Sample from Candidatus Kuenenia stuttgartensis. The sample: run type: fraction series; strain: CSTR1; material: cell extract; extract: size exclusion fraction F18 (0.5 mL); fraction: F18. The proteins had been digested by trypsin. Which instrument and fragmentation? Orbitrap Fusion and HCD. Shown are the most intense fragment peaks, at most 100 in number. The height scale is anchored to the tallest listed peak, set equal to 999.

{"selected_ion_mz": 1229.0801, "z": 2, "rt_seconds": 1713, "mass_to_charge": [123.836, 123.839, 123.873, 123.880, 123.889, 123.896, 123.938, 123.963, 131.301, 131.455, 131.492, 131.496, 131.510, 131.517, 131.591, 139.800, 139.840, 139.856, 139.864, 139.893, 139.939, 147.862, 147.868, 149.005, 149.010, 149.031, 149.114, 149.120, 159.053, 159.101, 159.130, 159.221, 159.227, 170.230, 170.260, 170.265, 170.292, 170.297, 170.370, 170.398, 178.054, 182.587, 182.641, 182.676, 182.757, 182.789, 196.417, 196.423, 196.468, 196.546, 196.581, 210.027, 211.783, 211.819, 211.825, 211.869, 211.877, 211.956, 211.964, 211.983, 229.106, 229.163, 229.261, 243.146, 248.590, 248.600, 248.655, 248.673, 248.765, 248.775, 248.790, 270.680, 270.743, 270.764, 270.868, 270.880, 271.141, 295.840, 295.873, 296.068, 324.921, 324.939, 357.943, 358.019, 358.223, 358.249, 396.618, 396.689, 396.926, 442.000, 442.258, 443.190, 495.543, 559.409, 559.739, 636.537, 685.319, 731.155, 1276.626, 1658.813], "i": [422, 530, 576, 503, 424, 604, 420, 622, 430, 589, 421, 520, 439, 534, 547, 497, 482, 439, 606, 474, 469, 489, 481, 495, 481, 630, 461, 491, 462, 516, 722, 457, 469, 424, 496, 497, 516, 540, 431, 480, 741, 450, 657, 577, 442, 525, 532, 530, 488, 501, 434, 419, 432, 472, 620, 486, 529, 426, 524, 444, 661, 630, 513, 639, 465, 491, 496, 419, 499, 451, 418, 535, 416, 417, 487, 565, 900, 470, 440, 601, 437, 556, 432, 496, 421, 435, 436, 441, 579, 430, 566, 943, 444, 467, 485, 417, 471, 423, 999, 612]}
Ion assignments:
1276.626 → y13+
1658.813 → y17+
271.141 → b2+
443.190 → b4+
685.319 → b6+
243.146 → a2+
Sequence: [Carbamidomethyl]-NVGDIENPDAVGEVGSLAC[Carbamidomethyl]GDALK
Reliability: weak